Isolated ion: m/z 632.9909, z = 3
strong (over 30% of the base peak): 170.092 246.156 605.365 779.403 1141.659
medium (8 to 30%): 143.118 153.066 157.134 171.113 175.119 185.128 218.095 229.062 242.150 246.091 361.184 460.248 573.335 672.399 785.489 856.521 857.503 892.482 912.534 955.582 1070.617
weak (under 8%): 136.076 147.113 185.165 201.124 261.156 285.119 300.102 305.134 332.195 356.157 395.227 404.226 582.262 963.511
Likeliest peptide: NMASGASHADVAIVLVDAR [0.99]
Modified residues: none | Calculated mass: 1895.9523 Da | Precursor neutral mass: 1895.951 Da | Residues whose order the peaks leave open: N1-M2, A3-H8
Fragment ions: y1 +R (175.119); y2 +A (246.156); y3 +D (361.184); y4 +V (460.248); y5 +L (573.335); y6 +V (672.399); y7 +I (785.489); y8 +A (856.521); y9 +V (955.582); y10 +D (1070.617); y11 +A (1141.659); b2 +NM (246.091); b2-NH3 (229.062); b3-NH3 (300.102); a2 (218.095); internal VA-CO (143.118); internal AI-CO (157.134); internal VA (171.113); internal AI (185.128)

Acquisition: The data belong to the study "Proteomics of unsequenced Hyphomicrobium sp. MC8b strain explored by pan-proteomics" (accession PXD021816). The sample was taken from Hyphomicrobium sp. MC8b. Sample conditions: strain: MC8b; material: cells; medium: mineral minimal medium; time: exponential phase; genome: PRJEB40967. The enzyme used for digestion was trypsin. MS used: Q Exactive HF.